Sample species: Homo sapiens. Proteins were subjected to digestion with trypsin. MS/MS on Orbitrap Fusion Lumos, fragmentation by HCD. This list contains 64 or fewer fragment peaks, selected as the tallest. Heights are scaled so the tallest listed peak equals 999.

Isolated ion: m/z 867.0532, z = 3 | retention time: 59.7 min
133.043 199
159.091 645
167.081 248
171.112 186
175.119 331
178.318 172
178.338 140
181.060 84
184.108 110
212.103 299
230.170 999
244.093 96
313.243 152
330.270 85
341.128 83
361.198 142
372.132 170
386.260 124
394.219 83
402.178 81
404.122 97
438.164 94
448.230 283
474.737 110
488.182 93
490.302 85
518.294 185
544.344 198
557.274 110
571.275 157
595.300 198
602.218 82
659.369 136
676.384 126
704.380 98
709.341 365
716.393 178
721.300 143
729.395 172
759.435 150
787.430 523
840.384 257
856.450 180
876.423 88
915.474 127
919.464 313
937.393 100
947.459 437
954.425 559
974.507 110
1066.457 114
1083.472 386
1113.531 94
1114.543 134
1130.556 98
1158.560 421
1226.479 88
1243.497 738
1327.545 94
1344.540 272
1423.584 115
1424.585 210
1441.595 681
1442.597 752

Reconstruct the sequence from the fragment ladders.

Precursor m/z 867.0532 at 3+ works out to 2598.138 Da neutral mass.

y series, read from the C-terminus, starting from water plus a proton (19.018):
y1 175.119: +156.101 = R
y2 361.198: +186.079 = W
y3 448.230: +87.032 = S
y4 595.300: +147.070 = F
y5 709.341: +114.041 = N
y6 840.384: +131.043 = M
y7 954.425: +114.041 = N
y8 1083.472: +129.047 = E
y9 1243.497: +160.025 = C(+57.02)
y10 1344.540: +101.043 = T
y11 1441.595: +97.055 = P
Last y ion to whole peptide (MH+): 1157.55 = residues left unassigned

The b ladder begins at 1.007 (a proton) and is read from the N-terminus:
b ion 244.093: +243.086 = perhaps D + Q, or E + N, or G + W (order unknown)
b ion 787.430: +543.337 = perhaps K(+229.16) + W (order unknown)
b ion 947.459: +160.029 = C(+57.02)
b ion 1158.560: +211.101 = perhaps N + P (order unknown)

Partial sequence: <gap 243.086><gap 543.337>C(+57.02)<gap 211.101>PTC(+57.02)ENMNFSWR.

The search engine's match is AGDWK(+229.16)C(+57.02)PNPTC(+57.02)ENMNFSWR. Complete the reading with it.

AGD accounts for the 243.086 gap (calc. 243.086).
WK(+229.16) accounts for the 543.337 gap (calc. 543.337).
PN accounts for the 211.101 gap (calc. 211.096).
Its calculated mass is 2598.141 Da, and the precursor gives 2598.138.

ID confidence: 0.99
Ion assignments: 175.12 (y1); 361.20 (y2); 448.23 (y3); 595.30 (y4); 709.34 (y5); 840.38 (y6); 954.43 (y7); 1083.47 (y8); 1243.50 (y9); 1344.54 (y10); 1441.60 (y11); 721.30 (y11 2+); 244.09 (b3); 787.43 (b5); 394.22 (b5 2+); 947.46 (b6); 1158.56 (b8); 937.39 (y7-NH3); 1226.48 (y9-NH3); 1423.58 (y11-H2O); 1424.59 (y11-NH3); 759.44 (a5); 919.46 (a6); 1130.56 (a8); 184.11 (int. PN-CO); 212.10 (int. PN); 372.13 (int. C(+57.02)PN); 404.12 (int. C(+57.02)EN); 488.18 (int. PTC(+57.02)E); 490.30 (int. K(+229.16)C(+57.02)-CO); 518.29 (int. K(+229.16)C(+57.02)); 544.34 (int. WK(+229.16)); 659.37 (int. DWK(+229.16)); 716.39 (int. GDWK(+229.16)); 729.40 (int. K(+229.16)C(+57.02)PN); 133.04 (immonium C(cam)); 159.09 (immonium W); 230.17 (whole tag); 1442.60 (y11 iso1)